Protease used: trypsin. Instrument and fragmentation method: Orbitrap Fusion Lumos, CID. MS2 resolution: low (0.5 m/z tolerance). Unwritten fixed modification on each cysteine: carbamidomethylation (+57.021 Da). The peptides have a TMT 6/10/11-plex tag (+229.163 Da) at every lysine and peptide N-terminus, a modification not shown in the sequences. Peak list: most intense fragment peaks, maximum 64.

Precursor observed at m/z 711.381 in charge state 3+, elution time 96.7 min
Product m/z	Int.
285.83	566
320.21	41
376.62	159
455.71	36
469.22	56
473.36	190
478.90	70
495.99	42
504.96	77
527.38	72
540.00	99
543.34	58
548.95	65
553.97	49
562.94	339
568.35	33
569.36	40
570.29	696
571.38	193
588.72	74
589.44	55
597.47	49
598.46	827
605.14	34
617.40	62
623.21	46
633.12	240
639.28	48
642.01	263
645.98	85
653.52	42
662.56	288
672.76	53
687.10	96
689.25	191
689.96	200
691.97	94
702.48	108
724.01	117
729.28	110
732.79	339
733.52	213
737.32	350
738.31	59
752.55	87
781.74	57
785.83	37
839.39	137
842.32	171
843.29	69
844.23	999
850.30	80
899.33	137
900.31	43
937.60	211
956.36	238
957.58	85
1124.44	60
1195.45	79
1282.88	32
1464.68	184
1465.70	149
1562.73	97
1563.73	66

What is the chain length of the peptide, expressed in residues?
It has 18 residues.

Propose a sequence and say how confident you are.
GGAGAWLGGPAASLS[Phospho]PPK - 99%

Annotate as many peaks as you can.
mz,ion
285.83,y3^2
320.21,y4-H3PO4^2
376.62,y5-H3PO4^2
455.71,y7-H3PO4^2
469.22,y6^2
473.36,y2
478.90,b9^2
504.96,y7^2
527.38,b10^2
543.34,b5
562.94,b11^2
568.35,y10-H3PO4^2
570.29,y3
571.38,y3 isotope
588.72,y9^2
598.46,b12^2
617.40,y10^2
639.28,y4-H3PO4
642.01,b13^2
645.98,y11^2
653.52,y12-H3PO4^2
689.25,b14-H2O^2
702.48,y12^2
729.28,b6
732.79,b15-H3PO4^2
737.32,y4
738.31,y4 isotope
752.55,y5-H3PO4
839.39,y6-H3PO4
842.32,b7
843.29,b7 isotope
850.30,y5
899.33,b8
900.31,b8 isotope
937.60,y6
956.36,b9
1124.44,b11
1195.45,b12
1464.68,b15-H3PO4
1465.70,b15-H3PO4 isotope
1562.73,b15
1563.73,b15 isotope

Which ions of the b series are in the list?
b5, b6, b7, b8, b9, b10, b11, b12, b13 and b15.

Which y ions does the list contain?
y2, y3, y4, y5, y6, y7, y9, y10, y11 and y12.

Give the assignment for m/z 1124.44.
What appears at m/z 1124.44 is b11, namely the first 11 residues (GGAGAWLGGPA), charge 1+.

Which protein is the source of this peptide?
snRNA-activating protein complex subunit 4 (SNAPC4, Q5SXM2), residues 585 to 602.